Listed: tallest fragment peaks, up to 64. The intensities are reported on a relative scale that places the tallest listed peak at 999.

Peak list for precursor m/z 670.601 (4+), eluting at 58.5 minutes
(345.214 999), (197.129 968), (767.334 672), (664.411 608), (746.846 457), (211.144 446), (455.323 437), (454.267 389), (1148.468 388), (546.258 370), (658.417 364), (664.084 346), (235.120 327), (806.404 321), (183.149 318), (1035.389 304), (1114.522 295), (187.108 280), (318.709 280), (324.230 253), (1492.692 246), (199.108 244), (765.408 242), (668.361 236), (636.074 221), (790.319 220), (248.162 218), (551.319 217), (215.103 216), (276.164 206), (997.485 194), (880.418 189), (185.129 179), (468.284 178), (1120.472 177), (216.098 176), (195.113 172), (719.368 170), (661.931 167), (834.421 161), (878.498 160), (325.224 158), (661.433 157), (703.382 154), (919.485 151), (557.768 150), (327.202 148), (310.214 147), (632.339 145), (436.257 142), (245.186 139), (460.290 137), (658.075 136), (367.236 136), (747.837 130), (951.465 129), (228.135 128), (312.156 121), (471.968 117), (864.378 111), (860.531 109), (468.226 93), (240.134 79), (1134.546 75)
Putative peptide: VDPVKEPIPVIPTC[Carbamidomethyl]HYMMGGIPTK [confident]
Modified residues: carbamidomethylation on C14; Cleavages seen: 12 of 23; Peptide ends: one end was not made by the enzyme
Peak assignments:
187.11: a2
215.10: b2
228.14: int GGI
248.16: y2
310.21: int IPV
312.16: b3
325.22: int PVK
327.20: y3-H2O
345.21: y3
454.27: int PVKE
468.28: int KEPI
551.32: int PVKEP
668.36: b6
703.38: y7
746.85: y13²⁺
765.41: b7
834.42: y8
878.50: b8
997.49: y9
1134.55: y10
1492.69: y13

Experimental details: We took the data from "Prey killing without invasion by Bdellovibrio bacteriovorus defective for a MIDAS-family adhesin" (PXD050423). Conditions of this sample: organism: Escherichia coli prey with Bdellovibrio bacteriovorus predator; strain: B. bacteriovorus HD100 Δbd0875 on E. coli S17-1; material: empty bdelloplasts enriched by Percoll gradient; genotype: predator deletion of bd0875 (MIDAS adhesin). The peptides result from digestion with trypsin. Spectra were recorded on Q Exactive using HCD fragmentation.